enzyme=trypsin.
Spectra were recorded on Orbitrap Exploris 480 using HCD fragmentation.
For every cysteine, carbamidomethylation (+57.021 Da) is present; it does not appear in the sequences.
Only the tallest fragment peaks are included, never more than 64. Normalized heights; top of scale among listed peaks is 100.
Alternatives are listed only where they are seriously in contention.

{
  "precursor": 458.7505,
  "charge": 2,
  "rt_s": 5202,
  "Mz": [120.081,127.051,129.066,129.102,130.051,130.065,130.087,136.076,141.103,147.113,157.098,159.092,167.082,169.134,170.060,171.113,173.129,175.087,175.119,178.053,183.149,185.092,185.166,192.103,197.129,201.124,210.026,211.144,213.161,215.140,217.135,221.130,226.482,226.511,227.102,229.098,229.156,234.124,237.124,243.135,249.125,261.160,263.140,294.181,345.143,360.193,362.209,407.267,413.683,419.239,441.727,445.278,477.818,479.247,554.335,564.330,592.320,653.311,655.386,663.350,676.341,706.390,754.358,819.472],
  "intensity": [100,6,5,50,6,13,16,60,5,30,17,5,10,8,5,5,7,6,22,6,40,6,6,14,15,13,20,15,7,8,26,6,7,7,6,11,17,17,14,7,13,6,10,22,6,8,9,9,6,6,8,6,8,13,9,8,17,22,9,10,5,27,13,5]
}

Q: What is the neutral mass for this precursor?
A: 915.486 Da, found by subtracting 1.00728 from the m/z and multiplying the difference by 2.

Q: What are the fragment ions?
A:
- Imm-F, 120.081
- y1-18, 129.102
- y1, 147.113
- y2, 294.181
- a2, 234.124
- y1-17, 130.087
- y3, 407.267
- y4, 554.335
- internal TFL, 362.209
- y5, 655.386

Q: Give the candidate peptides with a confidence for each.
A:
* NFTFLFK: 99%

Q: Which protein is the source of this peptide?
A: Acyltransferase 3 domain-containing protein (SEUCBS140593_007846, A0ABP0CGX1, Sporothrix eucalyptigena), residues 224 to 230 (other genes whose proteins hold it: 2).

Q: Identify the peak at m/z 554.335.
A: What appears at m/z 554.335 is y4, namely the last 4 residues (FLFK), charge 1+.